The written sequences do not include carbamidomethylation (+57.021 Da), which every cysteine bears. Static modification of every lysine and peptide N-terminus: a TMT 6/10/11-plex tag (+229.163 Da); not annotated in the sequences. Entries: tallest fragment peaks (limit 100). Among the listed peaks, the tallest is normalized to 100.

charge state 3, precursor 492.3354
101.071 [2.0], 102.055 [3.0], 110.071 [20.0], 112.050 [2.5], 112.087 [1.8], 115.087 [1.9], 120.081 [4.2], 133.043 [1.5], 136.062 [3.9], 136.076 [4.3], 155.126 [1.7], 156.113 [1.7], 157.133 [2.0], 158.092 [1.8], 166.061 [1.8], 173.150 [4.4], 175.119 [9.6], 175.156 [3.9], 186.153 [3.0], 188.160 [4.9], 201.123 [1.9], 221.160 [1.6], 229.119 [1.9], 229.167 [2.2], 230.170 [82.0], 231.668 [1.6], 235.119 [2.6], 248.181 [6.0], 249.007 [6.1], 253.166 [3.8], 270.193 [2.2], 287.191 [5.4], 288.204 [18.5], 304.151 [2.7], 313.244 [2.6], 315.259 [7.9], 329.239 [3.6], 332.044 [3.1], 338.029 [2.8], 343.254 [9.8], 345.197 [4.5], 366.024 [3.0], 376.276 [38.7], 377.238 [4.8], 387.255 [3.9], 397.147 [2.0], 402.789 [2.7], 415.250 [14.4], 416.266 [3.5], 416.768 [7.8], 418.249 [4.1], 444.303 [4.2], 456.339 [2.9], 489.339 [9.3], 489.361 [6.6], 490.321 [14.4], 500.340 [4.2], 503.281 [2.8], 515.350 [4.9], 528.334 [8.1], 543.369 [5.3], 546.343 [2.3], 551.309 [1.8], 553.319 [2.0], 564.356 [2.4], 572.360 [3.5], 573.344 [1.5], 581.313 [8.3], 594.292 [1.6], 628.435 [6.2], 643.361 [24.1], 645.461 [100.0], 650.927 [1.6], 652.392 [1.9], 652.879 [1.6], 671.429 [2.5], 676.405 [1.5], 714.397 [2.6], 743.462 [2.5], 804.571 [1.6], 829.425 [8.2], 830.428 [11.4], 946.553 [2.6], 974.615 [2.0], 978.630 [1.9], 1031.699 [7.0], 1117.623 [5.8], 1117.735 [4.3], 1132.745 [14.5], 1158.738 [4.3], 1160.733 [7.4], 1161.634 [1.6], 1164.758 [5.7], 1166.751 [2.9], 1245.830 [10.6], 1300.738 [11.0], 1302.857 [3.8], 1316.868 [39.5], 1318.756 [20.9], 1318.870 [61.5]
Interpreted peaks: 376.276 -> y1; 804.571 -> y3; 402.789 -> y3 2+; 1031.699 -> y5; 1132.745 -> y6; 343.254 -> b1; 444.303 -> b2; 572.360 -> b3; 671.429 -> b4; 315.259 -> a1; 101.071 -> immonium Q; 230.170 -> intact tag
Potential peptides:
#1 ITQVAKK [85%]
Modified residues: only the fixed ones | Chemical formula: C59[13C]12H126N13[15N]3O16 | Precursor error: -0.5 ppm | Explained intensity: 22% | Organism: Homo sapiens | Residues whose order the peaks leave open: A5-K6

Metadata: The specimen is from Homo sapiens. The sample: material: esophageal biopsy; multiplexed: Barrett's esophagus, paired adjacent normal and non-Barrett's control biopsies. The proteins were cleaved with trypsin. The measurements were made on Q Exactive HF-X. Fragments with a clear isotope pattern were recalculated as singly charged ions.